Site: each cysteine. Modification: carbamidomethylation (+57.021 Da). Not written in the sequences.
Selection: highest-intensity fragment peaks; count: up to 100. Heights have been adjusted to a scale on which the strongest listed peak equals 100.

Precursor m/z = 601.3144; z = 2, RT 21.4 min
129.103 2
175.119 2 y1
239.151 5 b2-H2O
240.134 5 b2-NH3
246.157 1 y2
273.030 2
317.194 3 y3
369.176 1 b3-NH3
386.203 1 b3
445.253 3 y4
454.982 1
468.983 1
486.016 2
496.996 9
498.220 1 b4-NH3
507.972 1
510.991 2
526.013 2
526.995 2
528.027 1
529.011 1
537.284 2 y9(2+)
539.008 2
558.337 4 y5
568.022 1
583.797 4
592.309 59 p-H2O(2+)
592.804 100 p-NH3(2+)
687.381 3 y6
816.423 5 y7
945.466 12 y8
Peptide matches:
#1 QKEEELQAAR (firm)
Explained intensity: 86%; Bond coverage: 9 of 9; Protein match: Coiled-coil domain-containing protein 40 (CCDC40, Q4G0X9); Species: Homo sapiens; Precursor neutral mass: 1200.614 Da

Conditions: Sample source (organism): Homo sapiens. Proteolysis: trypsin. Fragmentation was carried out by HCD.